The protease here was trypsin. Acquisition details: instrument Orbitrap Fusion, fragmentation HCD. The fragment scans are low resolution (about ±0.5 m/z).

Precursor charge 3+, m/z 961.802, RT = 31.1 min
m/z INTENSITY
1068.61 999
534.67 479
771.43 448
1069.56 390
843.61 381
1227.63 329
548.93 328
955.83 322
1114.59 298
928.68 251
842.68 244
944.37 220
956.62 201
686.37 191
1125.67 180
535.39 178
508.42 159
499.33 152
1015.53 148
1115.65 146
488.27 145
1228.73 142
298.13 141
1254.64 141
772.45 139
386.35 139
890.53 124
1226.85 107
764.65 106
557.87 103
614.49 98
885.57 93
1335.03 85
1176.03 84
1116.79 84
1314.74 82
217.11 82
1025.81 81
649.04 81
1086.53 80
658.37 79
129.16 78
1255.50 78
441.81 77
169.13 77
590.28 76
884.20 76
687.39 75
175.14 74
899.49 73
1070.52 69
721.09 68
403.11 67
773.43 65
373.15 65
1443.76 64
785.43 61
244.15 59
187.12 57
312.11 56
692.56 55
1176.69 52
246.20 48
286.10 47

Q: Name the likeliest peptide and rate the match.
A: NRIQSSPMTVISEGEGEPAEPADNKAR - near certain, 99%

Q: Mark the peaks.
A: 175.14 = y1, 246.20 = y2, 488.27 = y4, 771.43 = y7, 386.35 = y7^2+, 1068.61 = y10, 534.67 = y10^2+, 1254.64 = y12, 692.56 = y13^2+, 721.09 = y14^2+, 785.43 = y15^2+, 885.57 = y17^2+, 686.37 = b6, 1015.53 = b9, 508.42 = b9^2+, 1114.59 = b10, 557.87 = b10^2+, 1227.63 = b11, 614.49 = b11^2+, 1314.74 = b12, 1443.76 = b13, 843.61 = b16^2+, 548.93 = b10-18^2+, 899.49 = b17-18^2+, 1086.53 = a10, 955.83 = prec-18^3+, 687.39 = b6 13C, 772.45 = y7 13C, 1069.56 = y10 13C, 1115.65 = b10 13C, 1228.73 = b11 13C

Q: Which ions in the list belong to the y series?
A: y1, y2, y4, y7, y10, y12, y13, y14, y15 and y17.